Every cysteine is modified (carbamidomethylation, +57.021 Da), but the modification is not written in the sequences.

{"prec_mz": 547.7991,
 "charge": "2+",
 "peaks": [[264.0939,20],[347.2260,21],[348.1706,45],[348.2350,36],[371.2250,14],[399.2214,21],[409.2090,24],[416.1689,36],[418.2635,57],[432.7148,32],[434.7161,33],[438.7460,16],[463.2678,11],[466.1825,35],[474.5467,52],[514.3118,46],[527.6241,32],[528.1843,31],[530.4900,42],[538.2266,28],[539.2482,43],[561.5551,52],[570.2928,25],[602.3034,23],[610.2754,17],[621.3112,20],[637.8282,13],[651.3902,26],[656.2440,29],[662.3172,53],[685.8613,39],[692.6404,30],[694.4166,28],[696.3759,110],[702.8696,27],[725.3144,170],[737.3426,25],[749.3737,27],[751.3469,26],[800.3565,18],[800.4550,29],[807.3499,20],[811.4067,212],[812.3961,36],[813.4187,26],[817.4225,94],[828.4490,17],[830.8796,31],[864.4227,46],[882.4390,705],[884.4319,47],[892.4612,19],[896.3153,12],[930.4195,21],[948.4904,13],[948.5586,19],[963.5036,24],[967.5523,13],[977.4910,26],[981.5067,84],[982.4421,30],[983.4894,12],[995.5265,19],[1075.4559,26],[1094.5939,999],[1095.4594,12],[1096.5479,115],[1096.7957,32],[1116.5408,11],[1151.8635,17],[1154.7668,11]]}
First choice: LVADFMAK[Lactyl]K
Conf.: likely, 70%
Precursor neutral mass: 1093.584 Da
Identified fragments: [(347.2260, "y2"), (399.2214, "b4"), (418.2635, "y3"), (432.7148, "y7-H2O 2+"), (696.3759, "y5"), (811.4067, "y6"), (864.4227, "y7-H2O"), (882.4390, "y7"), (948.4904, "b8"), (963.5036, "y8-H2O"), (981.5067, "y8"), (1094.5939, "prec")]

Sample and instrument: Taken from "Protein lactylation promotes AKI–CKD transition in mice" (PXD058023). Organism(s): Mus musculus. Sample details: material: kidney. Digestion protease: trypsin. These spectra were measured on timsTOF Pro. Fragments with a clear isotope pattern were recalculated as singly charged ions.